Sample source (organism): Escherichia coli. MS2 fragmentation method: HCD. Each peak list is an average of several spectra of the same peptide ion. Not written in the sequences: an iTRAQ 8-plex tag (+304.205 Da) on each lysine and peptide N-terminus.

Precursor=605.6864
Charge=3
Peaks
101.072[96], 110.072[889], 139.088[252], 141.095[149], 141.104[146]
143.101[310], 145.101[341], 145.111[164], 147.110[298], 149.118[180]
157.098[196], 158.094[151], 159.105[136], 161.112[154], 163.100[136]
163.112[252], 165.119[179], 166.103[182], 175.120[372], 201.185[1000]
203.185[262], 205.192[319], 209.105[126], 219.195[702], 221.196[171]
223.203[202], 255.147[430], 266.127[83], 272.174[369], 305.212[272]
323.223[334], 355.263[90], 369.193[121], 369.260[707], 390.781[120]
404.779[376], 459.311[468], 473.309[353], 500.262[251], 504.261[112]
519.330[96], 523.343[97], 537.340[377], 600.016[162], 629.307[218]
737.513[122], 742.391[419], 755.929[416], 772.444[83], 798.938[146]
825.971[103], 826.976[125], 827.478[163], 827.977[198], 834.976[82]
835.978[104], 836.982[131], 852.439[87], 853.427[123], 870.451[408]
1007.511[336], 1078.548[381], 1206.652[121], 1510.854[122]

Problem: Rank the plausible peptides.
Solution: KAHQIENNPR (near certain, 99%)

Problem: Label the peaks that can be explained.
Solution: 110.072 = immonium H | 369.260 = b1²⁺ | 255.147 = y2-NH3 | 742.391 = y6 | 870.451 = y7 | 1078.548 = y9 | 537.340 = b4²⁺ | 404.779 = b2²⁺ | 175.120 = y1 | 272.174 = y2 | 473.309 = b3²⁺ | 1007.511 = y8 | 305.212 = whole tag | 500.262 = y4 | 629.307 = y5 | 600.016 = precursor-NH3³⁺ | 158.094 = y1-NH3 | 209.105 = int AH | 853.427 = y7-NH3 | 737.513 = b1 | 369.193 = y3-NH3 | 504.261 = y8²⁺ | 101.072 = immonium Q | 852.439 = y7-H2O | 266.127 = int HQ | 772.444 = b8²⁺

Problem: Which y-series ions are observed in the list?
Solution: y1, y2, y4, y5, y6, y7, y8 and y9.

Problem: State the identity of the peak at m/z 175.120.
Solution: Peak m/z 175.120 -> y1: the last residue (R), charge 1+.

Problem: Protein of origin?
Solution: Pyridoxine/pyridoxamine 5'-phosphate oxidase (pdxH, P0AFI7), residues 89 to 98.